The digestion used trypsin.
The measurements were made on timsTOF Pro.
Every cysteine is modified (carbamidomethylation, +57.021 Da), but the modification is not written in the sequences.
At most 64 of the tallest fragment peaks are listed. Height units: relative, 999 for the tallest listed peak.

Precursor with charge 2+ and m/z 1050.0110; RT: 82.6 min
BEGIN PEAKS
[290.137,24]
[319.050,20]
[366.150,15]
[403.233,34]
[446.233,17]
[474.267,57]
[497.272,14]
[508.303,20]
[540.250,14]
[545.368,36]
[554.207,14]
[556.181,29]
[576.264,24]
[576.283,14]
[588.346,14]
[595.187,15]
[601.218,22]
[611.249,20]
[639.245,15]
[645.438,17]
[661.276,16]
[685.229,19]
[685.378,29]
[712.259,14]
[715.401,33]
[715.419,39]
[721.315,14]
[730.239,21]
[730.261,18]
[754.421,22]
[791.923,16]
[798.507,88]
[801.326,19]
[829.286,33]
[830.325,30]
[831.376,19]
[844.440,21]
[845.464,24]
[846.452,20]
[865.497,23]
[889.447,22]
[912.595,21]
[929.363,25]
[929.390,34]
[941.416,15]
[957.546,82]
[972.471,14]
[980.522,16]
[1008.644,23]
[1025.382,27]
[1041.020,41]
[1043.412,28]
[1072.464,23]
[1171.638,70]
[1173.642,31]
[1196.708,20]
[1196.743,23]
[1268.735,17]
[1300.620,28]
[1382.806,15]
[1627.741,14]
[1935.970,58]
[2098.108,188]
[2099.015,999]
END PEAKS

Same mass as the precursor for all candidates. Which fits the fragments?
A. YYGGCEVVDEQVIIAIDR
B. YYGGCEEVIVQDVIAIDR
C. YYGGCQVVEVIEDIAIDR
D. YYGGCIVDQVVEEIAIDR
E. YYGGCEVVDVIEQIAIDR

Best fit: E
b and y ions that find a matching peak: 8 for A, 6 for B, 4 for C, 5 for D and 11 for E.

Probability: 0.99
Ions assigned:
b_3-H2O: 366.150
y_3: 403.233
y_4: 474.267
b_5: 601.218
y_12^2+: 685.378
b_6-H2O: 712.259
y_6: 715.419
b_6: 730.261
y_7: 844.440
y_8: 957.546
parent-H2O^2+: 1041.020
b_9: 1043.412
y_10: 1171.638
y_17: 1935.970